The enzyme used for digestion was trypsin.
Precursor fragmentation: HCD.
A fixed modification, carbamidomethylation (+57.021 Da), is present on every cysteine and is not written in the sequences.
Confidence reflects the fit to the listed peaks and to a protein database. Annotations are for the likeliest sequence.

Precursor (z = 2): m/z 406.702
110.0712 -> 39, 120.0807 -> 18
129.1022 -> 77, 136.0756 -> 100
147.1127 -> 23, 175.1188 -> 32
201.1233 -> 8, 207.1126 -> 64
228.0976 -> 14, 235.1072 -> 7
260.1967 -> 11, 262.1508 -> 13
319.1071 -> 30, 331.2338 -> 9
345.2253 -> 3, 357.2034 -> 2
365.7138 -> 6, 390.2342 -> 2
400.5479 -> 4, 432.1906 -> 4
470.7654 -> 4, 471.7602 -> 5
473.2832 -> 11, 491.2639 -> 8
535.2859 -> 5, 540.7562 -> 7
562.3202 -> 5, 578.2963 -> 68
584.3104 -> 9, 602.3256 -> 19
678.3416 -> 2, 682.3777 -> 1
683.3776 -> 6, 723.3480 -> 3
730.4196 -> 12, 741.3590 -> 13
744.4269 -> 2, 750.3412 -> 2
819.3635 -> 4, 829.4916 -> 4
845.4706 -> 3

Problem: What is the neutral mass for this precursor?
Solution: That works out to 811.389 Da: (m/z − 1.00728) × 2.

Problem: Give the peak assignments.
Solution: 136.0756 = immonium Y | 129.1022 = y1-H2O | 578.2963 = y5 | 207.1126 = a2 | 319.1071 = int. SCA | 147.1127 = y1 | 741.3590 = y6 | 260.1967 = y2 | 331.2338 = y3 | 491.2639 = y4 | 235.1072 = b2 | 432.1906 = int. SCAL | 723.3480 = y6-H2O

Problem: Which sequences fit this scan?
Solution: AYSCALK, probability 99%

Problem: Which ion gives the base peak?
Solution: m/z 136.0756 is labelled immonium Y, which refers to the immonium ion of tyrosine.

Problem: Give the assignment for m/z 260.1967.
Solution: m/z 260.1967 is y2: the last 2 residues (LK), charge 1+.

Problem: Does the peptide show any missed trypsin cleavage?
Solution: No, none.

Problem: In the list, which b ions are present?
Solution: b2.